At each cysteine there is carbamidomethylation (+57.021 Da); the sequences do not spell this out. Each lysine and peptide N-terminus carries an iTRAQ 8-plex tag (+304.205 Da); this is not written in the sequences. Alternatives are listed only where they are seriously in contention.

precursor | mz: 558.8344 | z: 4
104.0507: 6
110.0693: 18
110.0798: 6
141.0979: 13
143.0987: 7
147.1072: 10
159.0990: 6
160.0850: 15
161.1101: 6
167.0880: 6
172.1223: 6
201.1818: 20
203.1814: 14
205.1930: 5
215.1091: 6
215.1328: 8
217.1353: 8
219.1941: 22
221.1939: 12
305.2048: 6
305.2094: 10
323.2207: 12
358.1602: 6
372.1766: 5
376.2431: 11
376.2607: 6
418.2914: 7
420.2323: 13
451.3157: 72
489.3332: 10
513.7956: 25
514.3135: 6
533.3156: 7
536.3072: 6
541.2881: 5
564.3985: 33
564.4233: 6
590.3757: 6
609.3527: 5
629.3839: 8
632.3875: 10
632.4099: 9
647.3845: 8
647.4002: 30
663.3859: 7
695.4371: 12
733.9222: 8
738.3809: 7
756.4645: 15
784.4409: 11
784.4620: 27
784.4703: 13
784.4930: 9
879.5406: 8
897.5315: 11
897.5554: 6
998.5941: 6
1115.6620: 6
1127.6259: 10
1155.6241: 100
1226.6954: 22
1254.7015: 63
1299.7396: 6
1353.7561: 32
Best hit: ALTGHLEEVVLAMLK, probability 99%
Modified residues: only the fixed ones; Molecular formula: C87[13C]14H174N24[15N]2O27S; Matched intensity: 60%; Order not fixed by the main ion series: none
Interpreted peaks: Imm-M 104.0507, Imm-H 110.0693, cleaved tag 305.2094, internal-EEV 358.1602, internal-LEE 372.1766, b1 376.2431, y1 451.3157, b2 489.3332, b7 2+ 513.7956, y2 564.3985, b3 590.3757, b4-H2O 629.3839, b4 647.4002, y3 695.4371, b11 2+ 733.9222, a5 756.4645, b5 784.4620, b6-H2O 879.5406, b6 897.5554, a8 1127.6259, b8 1155.6241, a9 1226.6954, b9 1254.7015, b10 1353.7561

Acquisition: This sample is of Mus musculus origin. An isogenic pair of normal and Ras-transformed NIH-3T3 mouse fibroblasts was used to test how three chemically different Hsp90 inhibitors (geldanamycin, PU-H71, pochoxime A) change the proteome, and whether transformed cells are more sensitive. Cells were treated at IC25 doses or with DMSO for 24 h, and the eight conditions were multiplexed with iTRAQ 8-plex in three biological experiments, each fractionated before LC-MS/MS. The protease here was trypsin. The peptides were measured on TripleTOF 5600.